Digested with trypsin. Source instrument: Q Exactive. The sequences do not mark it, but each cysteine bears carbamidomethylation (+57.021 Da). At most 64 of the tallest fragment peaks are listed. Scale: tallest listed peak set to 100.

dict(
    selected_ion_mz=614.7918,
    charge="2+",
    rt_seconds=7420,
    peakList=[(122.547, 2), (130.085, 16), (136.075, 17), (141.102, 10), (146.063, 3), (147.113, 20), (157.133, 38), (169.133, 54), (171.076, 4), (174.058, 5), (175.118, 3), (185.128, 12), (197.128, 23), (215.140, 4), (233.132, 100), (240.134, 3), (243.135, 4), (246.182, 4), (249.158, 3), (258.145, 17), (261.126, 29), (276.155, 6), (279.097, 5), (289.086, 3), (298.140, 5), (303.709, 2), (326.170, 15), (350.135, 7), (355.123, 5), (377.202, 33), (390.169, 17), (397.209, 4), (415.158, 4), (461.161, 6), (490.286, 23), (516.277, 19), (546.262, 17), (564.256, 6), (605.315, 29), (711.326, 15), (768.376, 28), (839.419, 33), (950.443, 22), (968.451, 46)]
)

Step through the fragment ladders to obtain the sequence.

The 2+ precursor at m/z 614.7918 corresponds to a neutral mass of 1227.569 Da.

We read the y series from the C-terminus, starting from water plus a proton (19.018):
y1 147.113: +128.095 = K
y2 276.155: +129.042 = E
y3 377.202: +101.047 = T
y4 490.286: +113.084 = L/I
y5 605.315: +115.029 = maybe D
y6 768.376: +163.061 = Y
y7 839.419: +71.043 = A
y8 968.451: +129.032 = E
Last y -> MH+ (whole peptide): 260.13 = a gap that could be L/I + M(+15.99), or P + Y

Take a proton (1.007) as the start and read the b series from the N-terminus:
b2 261.126: +260.119 = a gap that could be L/I + M(+15.99), or P + Y
b3 390.169: +129.043 = E

Reading, N- to C-terminus: (260.119 Da)EAY(115.029 Da)LTEK (unresolved stretches are given as masses). Any L could be I.

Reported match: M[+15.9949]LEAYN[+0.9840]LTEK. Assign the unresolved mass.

- M[+15.9949]L: calculated 260.119, observed 260.119
- N[+0.9840]: calculated 115.027, observed 115.029
Its calculated mass is 1227.569 Da, and the precursor gives 1227.569.

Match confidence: 0.99
Fragment annotation: 130.085 y_1-NH3, 136.075 imm. Y, 147.113 y_1, 197.128 b_2-CH4SO, 215.140 int(LT), 233.132 a_2, 243.135 int(LE), 258.145 y_2-H2O, 261.126 b_2, 276.155 y_2, 279.097 int(YN[+0.9840]), 326.170 b_3-CH4SO, 350.135 int(AYN[+0.9840]), 377.202 y_3, 390.169 b_3, 397.209 b_4-CH4SO, 490.286 y_4, 605.315 y_5, 768.376 y_6, 839.419 y_7, 950.443 y_8-H2O, 968.451 y_8